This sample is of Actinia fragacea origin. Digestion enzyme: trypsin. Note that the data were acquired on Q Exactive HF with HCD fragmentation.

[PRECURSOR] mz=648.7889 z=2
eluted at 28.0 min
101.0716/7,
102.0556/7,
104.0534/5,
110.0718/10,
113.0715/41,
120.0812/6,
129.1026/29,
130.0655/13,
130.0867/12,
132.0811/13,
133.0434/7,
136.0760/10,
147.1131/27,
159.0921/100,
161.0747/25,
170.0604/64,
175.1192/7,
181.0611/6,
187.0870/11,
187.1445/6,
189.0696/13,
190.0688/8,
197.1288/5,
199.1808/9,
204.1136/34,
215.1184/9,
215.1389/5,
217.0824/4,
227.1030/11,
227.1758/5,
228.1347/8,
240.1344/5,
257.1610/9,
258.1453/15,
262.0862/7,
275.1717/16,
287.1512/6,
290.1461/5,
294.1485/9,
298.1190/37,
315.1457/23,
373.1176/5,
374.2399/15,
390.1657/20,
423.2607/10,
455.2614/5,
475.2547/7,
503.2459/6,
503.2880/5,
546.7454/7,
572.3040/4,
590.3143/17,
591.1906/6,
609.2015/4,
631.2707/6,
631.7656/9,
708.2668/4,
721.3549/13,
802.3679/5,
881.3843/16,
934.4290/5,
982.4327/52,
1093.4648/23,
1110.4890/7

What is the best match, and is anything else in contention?
WQTC(+57.02)MSEVQK
Match confidence: near certain
Next best: none found

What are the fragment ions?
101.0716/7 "imm Q",
102.0556/7 "imm E",
104.0534/5 "imm M",
110.0718/10 "n/a",
113.0715/41 "n/a",
120.0812/6 "n/a",
129.1026/29 "y1-H2O+",
130.0655/13 "n/a",
130.0867/12 "y1-NH3+",
132.0811/13 "n/a",
133.0434/7 "imm C(cam)",
136.0760/10 "n/a",
147.1131/27 "y1+",
159.0921/100 "imm W",
161.0747/25 "n/a",
170.0604/64 "n/a",
175.1192/7 "n/a",
181.0611/6 "n/a",
187.0870/11 "n/a",
187.1445/6 "n/a",
189.0696/13 "n/a",
190.0688/8 "n/a",
197.1288/5 "n/a",
199.1808/9 "n/a",
204.1136/34 "n/a",
215.1184/9 "n/a",
215.1389/5 "n/a",
217.0824/4 "int SE",
227.1030/11 "n/a",
227.1758/5 "n/a",
228.1347/8 "int VQ",
240.1344/5 "n/a",
257.1610/9 "y2-H2O+",
258.1453/15 "y2-NH3+",
262.0862/7 "int TC(+57.02)",
275.1717/16 "y2+",
287.1512/6 "a2+",
290.1461/5 "n/a",
294.1485/9 "n/a",
298.1190/37 "b2-NH3+",
315.1457/23 "b2+",
373.1176/5 "n/a",
374.2399/15 "y3+",
390.1657/20 "n/a",
423.2607/10 "n/a",
455.2614/5 "n/a",
475.2547/7 "n/a",
503.2459/6 "n/a",
503.2880/5 "n/a",
546.7454/7 "y9-H2O++",
572.3040/4 "y5-H2O+",
590.3143/17 "y5+",
591.1906/6 "n/a",
609.2015/4 "n/a",
631.2707/6 "n/a",
631.7656/9 "n/a",
708.2668/4 "n/a",
721.3549/13 "y6+",
802.3679/5 "n/a",
881.3843/16 "y7+",
934.4290/5 "n/a",
982.4327/52 "y8+",
1093.4648/23 "y9-NH3+",
1110.4890/7 "y9+"

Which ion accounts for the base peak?
The identity of the m/z 159.0921 peak is imm W: the immonium ion of tryptophan.

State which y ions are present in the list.
y1, y2, y3, y5, y6, y7, y8 and y9.

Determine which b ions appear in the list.
b2.